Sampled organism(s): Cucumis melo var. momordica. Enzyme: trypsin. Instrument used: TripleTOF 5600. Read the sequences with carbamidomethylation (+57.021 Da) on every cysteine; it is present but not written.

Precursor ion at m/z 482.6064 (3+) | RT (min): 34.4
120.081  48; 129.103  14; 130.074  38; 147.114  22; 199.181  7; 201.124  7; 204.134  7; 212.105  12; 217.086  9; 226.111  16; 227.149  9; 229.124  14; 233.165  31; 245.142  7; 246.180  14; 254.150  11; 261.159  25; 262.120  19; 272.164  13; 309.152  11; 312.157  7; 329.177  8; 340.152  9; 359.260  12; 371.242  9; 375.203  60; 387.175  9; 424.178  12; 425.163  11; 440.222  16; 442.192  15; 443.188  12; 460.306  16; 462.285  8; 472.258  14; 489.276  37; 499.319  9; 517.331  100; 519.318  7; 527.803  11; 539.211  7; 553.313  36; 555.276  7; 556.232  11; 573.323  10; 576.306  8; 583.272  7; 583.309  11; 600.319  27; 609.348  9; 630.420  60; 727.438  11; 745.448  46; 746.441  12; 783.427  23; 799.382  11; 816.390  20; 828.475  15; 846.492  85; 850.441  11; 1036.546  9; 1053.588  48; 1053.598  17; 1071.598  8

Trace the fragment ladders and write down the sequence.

From precursor m/z 482.6064 and charge 3+, the neutral mass comes to 1444.797 Da.

y ions read from the C-terminal end; the starting point is water plus a proton (19.018):
y1 147.114: +128.096 = K
y2 246.180: +99.066 = V
y3 359.260: +113.080 = L/I
y4 460.306: +101.046 = T
y5 517.331: +57.025 = G
y6 630.420: +113.089 = L/I
y7 745.448: +115.028 = D
y8 846.492: +101.044 = T
y10 1071.598: +225.106 = a gap that fits P + Q (order open)
Remainder from the last y ion to MH+: 374.21 = unidentified residues

b series, N-terminal end first, starting from the mass of a proton (1.007):
b2 261.159: +260.152 = a gap that fits F + L/I (order open)
b3 375.203: +114.044 = N
b4 472.258: +97.055 = P
b5 600.319: +128.061 = Q
b7 816.390: +216.071 = a gap that fits D + T, or E + S (order open)

Together the steps give [gap 260.152]NPQTDLGTLVK, with each open stretch written as its mass. L is written for L/I.

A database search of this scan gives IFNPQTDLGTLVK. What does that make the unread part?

IF weighs 260.152, for the gap of 260.152.
Whole peptide: calculated 1444.793 Da, measured 1444.797.

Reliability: confident, 99%
Matched peaks:
- 517.331: y5
- 846.492: y8
- 375.203: b3
- 630.420: y6
- 120.081: immonium F
- 745.448: y7
- 233.165: a2
- 600.319: b5
- 261.159: b2
- 147.114: y1
- 816.390: b7
- 262.120: internal FN
- 1053.598: y10-H2O
- 460.306: y4
- 442.192: internal PQTD
- 828.475: y8-H2O
- 472.258: b4
- 129.103: y1-H2O
- 246.180: y2
- 212.105: internal NP
- 359.260: y3
- 527.803: y10-NH3 2+
- 727.438: y7-H2O
- 499.319: y5-H2O
- 1071.598: y10
- 555.276: internal PQTDL